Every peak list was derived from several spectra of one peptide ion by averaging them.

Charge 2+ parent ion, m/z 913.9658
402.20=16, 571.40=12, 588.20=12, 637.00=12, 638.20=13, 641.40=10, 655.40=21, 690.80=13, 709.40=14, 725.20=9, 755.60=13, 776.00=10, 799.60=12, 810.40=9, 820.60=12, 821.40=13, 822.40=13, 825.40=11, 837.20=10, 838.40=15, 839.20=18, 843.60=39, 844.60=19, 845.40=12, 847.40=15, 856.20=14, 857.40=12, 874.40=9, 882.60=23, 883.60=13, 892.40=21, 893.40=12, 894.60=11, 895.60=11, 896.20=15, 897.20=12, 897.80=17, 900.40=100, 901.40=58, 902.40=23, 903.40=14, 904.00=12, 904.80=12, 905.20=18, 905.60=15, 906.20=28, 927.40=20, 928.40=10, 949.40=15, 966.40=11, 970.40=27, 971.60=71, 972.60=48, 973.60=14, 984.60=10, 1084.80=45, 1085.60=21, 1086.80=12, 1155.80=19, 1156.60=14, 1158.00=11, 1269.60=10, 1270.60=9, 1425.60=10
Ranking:
1. VGESGQNALAGPSAADAAIK (prob. 90%)
Chemical formula: C76H127N23O29; Monoisotopic mass: 1825.9170 Da; Share of listed intensity explained: 47%; Bonds covered: 7 of 19
Identified fragments: 402.20 [y4+ or a5+] | 571.40 [y6-NH3+] | 641.40 [y7-H2O+] | 655.40 [b7-NH3+] | 838.40 [b9-H2O+] | 843.60 [y9+] | 844.60 [y9+ 13C] | 900.40 [y10+] | 901.40 [y10+ 13C] | 905.20 [precursor-H2O++] | 927.40 [b10+] | 928.40 [b10+ 13C] | 971.60 [y11+] | 972.60 [y11+ 13C] | 984.60 [b11+] | 1084.80 [y12+] | 1155.80 [y13+] | 1269.60 [y14+] | 1270.60 [y14+ 13C] | 1425.60 [b16+]

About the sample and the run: Sample: Danio rerio. The method of fragmentation was CID. MS2 resolution: low (0.5 m/z tolerance).